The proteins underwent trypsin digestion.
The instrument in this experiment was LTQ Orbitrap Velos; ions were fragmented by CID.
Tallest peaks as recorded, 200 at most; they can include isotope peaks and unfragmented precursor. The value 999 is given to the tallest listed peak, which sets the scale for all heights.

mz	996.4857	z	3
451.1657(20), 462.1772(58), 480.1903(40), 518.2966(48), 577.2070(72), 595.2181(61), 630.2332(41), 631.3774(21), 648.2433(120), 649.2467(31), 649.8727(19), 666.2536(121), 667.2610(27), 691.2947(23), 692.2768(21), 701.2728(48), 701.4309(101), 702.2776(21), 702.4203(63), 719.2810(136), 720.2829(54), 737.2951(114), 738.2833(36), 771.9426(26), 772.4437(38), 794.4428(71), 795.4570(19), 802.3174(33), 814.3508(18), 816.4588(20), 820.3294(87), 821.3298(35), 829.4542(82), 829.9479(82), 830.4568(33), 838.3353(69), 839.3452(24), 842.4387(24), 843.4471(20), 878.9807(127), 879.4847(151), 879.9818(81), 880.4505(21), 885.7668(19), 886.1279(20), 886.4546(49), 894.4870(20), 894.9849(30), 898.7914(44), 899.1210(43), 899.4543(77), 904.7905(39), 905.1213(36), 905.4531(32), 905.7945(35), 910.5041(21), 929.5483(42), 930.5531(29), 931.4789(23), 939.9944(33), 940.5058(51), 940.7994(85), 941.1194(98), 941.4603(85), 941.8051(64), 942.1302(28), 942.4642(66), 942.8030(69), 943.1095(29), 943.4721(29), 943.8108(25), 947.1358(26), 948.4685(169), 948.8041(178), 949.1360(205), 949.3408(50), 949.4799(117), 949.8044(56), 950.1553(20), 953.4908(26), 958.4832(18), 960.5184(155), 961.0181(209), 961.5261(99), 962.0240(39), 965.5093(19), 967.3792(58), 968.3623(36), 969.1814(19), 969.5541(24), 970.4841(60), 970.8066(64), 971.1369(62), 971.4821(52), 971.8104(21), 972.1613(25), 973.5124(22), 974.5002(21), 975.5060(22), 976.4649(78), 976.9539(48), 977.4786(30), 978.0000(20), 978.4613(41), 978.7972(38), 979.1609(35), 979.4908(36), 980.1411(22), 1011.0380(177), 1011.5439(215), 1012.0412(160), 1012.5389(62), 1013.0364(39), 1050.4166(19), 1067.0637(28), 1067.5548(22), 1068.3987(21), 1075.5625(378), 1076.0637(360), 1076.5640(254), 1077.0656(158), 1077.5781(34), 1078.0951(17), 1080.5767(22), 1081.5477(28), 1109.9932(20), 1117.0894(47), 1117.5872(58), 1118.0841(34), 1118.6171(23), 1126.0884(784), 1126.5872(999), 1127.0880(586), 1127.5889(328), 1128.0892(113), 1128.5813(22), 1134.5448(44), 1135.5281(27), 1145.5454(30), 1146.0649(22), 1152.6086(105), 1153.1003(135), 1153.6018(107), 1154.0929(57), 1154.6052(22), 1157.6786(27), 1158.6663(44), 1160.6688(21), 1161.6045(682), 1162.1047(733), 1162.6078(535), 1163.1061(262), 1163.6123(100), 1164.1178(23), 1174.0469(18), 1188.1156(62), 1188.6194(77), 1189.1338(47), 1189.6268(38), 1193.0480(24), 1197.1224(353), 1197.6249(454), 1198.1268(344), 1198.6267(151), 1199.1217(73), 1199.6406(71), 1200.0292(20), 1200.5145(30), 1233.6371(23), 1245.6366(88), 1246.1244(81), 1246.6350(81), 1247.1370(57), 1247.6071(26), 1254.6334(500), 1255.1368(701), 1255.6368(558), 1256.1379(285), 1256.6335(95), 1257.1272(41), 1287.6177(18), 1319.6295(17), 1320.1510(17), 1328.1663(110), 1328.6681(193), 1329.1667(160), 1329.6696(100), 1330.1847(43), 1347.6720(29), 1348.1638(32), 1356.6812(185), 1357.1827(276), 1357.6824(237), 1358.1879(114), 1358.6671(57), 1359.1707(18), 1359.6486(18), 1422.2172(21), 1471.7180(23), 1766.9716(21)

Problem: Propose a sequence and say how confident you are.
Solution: GSMGFDAATETYVDMIQAGIIDPTKVTR
Reliability: very high
Could also be: -

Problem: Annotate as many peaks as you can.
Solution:
451.1657  MGFD internal
462.1772  b5-H2O
480.1903  b5
577.2070  b6-H2O
595.2181  b6
648.2433  b7-H2O
649.2467  b7-H2O+i
649.8727  y12(2+)
666.2536  b7
667.2610  b7+i
701.4309  y6
719.2810  b8-H2O
720.2829  b8-H2O+i
737.2951  b8
771.9426  y14(2+)
772.4437  y14(2+)+i
816.4588  y7
820.3294  b9-H2O
821.3298  b9-H2O+i
829.4542  y15(2+)
838.3353  b9
839.3452  b9+i
878.9807  y16(2+)
879.4847  y16(2+)+i
879.9818  y16(2+)+2i
904.7905  y25(3+)
905.1213  y25(3+)+i
905.4531  y25(3+)+2i
905.7945  y25(3+)+3i
929.5483  y8
930.5531  y8+i
948.4685  y26(3+)
948.8041  y26(3+)+i
949.1360  y26(3+)+2i
960.5184  y17(2+)
961.0181  y17(2+)+i
961.5261  y17(2+)+2i
962.0240  y17(2+)+3i
967.3792  b10
977.4786  y27(3+)
1011.0380  y18(2+)
1011.5439  y18(2+)+i
1012.0412  y18(2+)+2i
1012.5389  y18(2+)+3i
1050.4166  b11-H2O
1067.0637  y19-NH3(2+)
1075.5625  y19(2+)
1076.0637  y19(2+)+i
1076.5640  y19(2+)+2i
1077.0656  y19(2+)+3i
1117.0894  y20-H2O(2+)
1117.5872  y20-H2O(2+)+i
1118.0841  y20-H2O(2+)+2i
1126.0884  y20(2+)
1126.5872  y20(2+)+i
1127.0880  y20(2+)+2i
1127.5889  y20(2+)+3i
1152.6086  y21-H2O(2+)
1153.1003  y21-H2O(2+)+i
1153.6018  y21-H2O(2+)+2i
1161.6045  y21(2+)
1162.1047  y21(2+)+i
1162.6078  y21(2+)+2i
1163.1061  y21(2+)+3i
1188.1156  y22-H2O(2+)
1188.6194  y22-H2O(2+)+i
1197.1224  y22(2+)
1197.6249  y22(2+)+i
1198.1268  y22(2+)+2i
1198.6267  y22(2+)+3i
1245.6366  y23-H2O(2+)
1254.6334  y23(2+)
1255.1368  y23(2+)+i
1255.6368  y23(2+)+2i
1256.1379  y23(2+)+3i
1328.1663  y24(2+)
1328.6681  y24(2+)+i
1329.1667  y24(2+)+2i
1329.6696  y24(2+)+3i
1347.6720  y25-H2O(2+)
1348.1638  y25-H2O(2+)+i
1356.6812  y25(2+)
1357.1827  y25(2+)+i
1357.6824  y25(2+)+2i
1358.1879  y25(2+)+3i
1422.2172  y26(2+)